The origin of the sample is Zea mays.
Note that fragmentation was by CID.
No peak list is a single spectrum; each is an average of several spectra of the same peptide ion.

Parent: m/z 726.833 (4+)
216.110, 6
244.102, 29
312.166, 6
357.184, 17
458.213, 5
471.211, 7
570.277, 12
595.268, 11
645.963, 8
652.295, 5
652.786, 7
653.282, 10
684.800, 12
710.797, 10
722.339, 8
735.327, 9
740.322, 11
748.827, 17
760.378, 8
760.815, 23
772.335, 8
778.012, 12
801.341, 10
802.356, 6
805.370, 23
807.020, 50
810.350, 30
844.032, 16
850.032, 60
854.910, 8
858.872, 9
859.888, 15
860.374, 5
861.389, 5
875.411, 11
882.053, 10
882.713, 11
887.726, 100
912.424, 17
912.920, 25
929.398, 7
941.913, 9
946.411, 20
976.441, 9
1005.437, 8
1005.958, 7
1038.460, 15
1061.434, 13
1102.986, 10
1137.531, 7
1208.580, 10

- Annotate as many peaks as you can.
  946.411 y8 | 1061.434 y9 | 595.268 y10++ | 652.786 y11++ | 760.815 y13++ | 810.350 y14++ | 859.888 y15++ | 1005.437 y17++ | 735.327 y19+++ | 778.012 y20+++ | 807.020 y21+++ | 850.032 y22+++ | 887.726 y23+++ | 244.102 b2 | 357.184 b3 | 929.398 y8-NH3 | 801.341 y14-H2O++ | 740.322 b7-H2O | 216.110 a2 | 458.213 int(LESQ) | 653.282 y11++ isotope

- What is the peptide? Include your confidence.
  GWLESQGHQYVVTDDKDGPNC[+57.0215]ELEK (prob. 99%)

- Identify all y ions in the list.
  y8, y9, y10, y11, y13, y14, y15, y17, y19, y20, y21, y22 and y23.